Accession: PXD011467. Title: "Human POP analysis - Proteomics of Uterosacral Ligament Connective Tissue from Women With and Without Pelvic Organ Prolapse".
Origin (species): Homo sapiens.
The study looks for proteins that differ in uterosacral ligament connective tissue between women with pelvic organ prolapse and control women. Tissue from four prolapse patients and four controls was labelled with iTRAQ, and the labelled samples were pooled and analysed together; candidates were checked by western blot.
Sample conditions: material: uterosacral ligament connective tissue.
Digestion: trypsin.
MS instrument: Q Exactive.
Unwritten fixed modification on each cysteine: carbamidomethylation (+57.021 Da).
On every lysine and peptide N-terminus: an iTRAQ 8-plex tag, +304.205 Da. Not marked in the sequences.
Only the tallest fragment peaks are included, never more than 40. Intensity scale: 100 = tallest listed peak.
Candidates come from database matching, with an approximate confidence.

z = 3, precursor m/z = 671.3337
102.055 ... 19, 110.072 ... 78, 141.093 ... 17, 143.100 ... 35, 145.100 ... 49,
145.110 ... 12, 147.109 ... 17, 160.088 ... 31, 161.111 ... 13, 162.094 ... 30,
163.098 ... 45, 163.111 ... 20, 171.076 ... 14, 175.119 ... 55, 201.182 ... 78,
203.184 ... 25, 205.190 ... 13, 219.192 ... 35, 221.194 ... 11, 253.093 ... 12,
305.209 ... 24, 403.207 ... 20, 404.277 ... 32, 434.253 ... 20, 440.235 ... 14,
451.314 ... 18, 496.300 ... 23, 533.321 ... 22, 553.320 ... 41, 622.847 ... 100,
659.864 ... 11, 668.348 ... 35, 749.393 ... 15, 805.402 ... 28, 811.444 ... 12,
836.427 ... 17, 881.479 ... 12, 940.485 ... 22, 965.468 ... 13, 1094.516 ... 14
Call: VETSDEEIHDLHQR
Certainty: 99%
Mods: only the fixed ones; Molecular formula: C77[13C]7H134N25[15N]O31; Theoretical neutral mass: 2010.9914 Da; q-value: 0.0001; Order not fixed by the main ion series: T3-D5, H12-Q13
Matched peaks:
m/z 102.06: imm. E
m/z 110.07: imm. H
m/z 175.12: y1+
m/z 403.21: y6++
m/z 404.28: b1+
m/z 440.24: y3+
m/z 533.32: b2+
m/z 553.32: y4+
m/z 668.35: y5+
m/z 805.40: y6+
m/z 836.43: b5+
m/z 965.47: b6+
m/z 1094.52: b7+